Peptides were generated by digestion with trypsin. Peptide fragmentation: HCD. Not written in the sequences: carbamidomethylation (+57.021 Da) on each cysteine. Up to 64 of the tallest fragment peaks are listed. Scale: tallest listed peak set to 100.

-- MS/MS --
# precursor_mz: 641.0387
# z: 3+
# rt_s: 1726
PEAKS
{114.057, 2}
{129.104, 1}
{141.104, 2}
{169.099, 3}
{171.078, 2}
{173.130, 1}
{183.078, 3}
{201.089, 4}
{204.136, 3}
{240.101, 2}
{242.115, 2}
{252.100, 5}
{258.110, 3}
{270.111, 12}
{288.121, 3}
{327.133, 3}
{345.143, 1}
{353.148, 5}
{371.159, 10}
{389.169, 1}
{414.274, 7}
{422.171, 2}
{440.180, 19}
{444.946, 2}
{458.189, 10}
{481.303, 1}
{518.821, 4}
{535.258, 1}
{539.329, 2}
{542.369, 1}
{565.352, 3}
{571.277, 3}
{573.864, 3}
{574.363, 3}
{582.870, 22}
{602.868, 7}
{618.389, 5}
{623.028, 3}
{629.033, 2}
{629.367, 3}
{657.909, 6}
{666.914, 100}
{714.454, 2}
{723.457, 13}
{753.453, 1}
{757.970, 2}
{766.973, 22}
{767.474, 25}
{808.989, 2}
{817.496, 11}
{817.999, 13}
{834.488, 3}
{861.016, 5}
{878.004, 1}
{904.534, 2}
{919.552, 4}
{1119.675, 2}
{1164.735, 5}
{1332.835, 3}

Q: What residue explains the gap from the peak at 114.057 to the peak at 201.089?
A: The spacing comes out at 87.032. That corresponds to serine (S), residue mass 87.032.

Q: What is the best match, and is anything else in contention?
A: [+42.0106]-ASSTSLPAPGSRPKKPLGK [99%]

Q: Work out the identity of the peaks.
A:
204.136,y2+
414.274,y4+
542.369,y5+
1164.735,y11+
582.870,y11++
618.389,y12++
1332.835,y13+
666.914,y13++
723.457,y14++
766.973,y15++
817.496,y16++
861.016,y17++
904.534,y18++
114.057,b1+
201.089,b2+
288.121,b3+
389.169,b4+
129.104,y1-H2O+
573.864,y11-H2O++
574.363,y11-NH3++
657.909,y13-H2O++
714.454,y14-H2O++
757.970,y15-H2O++
808.989,y16-NH3++
183.078,b2-H2O+
270.111,b3-H2O+
371.159,b4-H2O+
458.189,b5-H2O+
571.277,b6-H2O+
141.104,int PA-CO
169.099,int PA
242.115,int PGS
767.474,y15++ iso1
817.999,y16++ iso1

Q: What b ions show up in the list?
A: b1, b2, b3 and b4.

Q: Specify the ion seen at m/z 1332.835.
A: Ion y13+ is the peak at m/z 1332.835: the last 13 residues (PAPGSRPKKPLGK), charge 1+.